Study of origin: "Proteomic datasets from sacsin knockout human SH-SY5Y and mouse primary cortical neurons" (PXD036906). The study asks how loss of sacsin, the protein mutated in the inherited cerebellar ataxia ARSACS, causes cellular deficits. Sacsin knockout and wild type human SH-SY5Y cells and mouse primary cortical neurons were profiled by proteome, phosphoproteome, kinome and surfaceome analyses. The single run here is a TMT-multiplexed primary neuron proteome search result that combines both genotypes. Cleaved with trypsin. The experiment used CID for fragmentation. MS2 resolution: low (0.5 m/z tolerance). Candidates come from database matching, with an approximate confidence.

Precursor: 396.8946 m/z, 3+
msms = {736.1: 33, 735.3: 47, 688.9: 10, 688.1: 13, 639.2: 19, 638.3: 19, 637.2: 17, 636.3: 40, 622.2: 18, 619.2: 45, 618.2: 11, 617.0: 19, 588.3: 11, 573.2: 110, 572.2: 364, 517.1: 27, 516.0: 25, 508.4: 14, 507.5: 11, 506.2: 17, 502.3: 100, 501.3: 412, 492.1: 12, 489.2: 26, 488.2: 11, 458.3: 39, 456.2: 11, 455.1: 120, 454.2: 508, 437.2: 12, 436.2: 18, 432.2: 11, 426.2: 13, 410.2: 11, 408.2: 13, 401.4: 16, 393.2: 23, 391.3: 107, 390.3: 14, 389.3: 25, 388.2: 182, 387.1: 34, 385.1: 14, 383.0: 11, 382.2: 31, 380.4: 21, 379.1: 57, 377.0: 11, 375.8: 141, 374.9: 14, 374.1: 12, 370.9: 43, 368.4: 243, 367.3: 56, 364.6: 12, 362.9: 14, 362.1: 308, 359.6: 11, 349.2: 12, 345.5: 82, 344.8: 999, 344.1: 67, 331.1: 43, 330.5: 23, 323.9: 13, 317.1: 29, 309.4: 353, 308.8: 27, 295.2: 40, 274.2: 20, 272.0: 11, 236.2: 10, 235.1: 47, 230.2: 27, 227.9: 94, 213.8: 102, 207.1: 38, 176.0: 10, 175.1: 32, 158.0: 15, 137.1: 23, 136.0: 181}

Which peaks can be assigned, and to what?
- b4 2+, 344.8
- b2, 454.2
- y4, 501.3
- y5, 572.2
- b3 2+, 309.4
- y6 2+, 368.4
- y3, 388.2
- imm(Y), 136.0
- b2 13C, 455.1
- y5 13C, 573.2
- y4 13C, 502.3
- b2 2+, 227.9
- y6, 735.3
- b6 2+, 458.3
- y1, 175.1
- b1, 317.1
- y3 13C, 389.3

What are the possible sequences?
* (+229.16)-SHYALNVR, probability 99%